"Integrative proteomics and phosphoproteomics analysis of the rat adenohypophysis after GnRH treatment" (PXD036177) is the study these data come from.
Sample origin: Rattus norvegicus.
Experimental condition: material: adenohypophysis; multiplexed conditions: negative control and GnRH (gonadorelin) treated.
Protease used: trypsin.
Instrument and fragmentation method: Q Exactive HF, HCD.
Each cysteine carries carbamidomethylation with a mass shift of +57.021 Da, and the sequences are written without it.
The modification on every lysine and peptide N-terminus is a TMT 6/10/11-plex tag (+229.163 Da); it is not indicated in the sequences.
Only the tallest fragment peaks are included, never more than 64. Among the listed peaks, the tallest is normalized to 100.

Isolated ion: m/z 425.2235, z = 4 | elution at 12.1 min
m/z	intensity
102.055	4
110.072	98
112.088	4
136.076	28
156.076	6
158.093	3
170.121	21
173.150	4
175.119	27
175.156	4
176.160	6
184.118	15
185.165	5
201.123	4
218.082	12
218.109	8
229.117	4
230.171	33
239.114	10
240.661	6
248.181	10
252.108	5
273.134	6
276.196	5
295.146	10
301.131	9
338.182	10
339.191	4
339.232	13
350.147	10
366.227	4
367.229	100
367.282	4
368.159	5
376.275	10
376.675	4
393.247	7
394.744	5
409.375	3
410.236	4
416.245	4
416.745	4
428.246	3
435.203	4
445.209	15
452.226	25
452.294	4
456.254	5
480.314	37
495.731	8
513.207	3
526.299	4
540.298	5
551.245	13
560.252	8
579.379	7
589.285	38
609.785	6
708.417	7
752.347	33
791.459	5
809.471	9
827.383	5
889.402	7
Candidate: HLVETHYHNYR
P(correct): 99%
Chemical formula: C74[13C]4H113N22[15N]O20
Precursor error: +0.7 ppm
Explained intensity: 80%
Order not fixed by the main ion series: none
Fragment matches:
ion	m/z
b1	367.229
immonium H	110.072
y4	589.285
b2	480.314
y5	752.347
intact tag	230.171
immonium Y	136.076
y1	175.119
y3	452.226
y6++	445.209
b1++	184.118
a1	339.232
y8-H2O++	551.245
y4++	295.146
ETH-H2O internal	350.147
TH internal	239.114
y2	338.182
b5	809.471
HY internal	301.131
y8++	560.252
y7++	495.731
y6	889.402
b4	708.417
b3	579.379
HY-CO internal	273.134
y9++	609.785
b2++	240.661
ETH internal	368.159
b5-H2O	791.459
HN internal	252.108
y5++	376.675
VE-CO internal	201.123
immonium R-NH3	112.088
VE internal	229.117
immonium E	102.055
y3-NH3	435.203
y1-NH3	158.093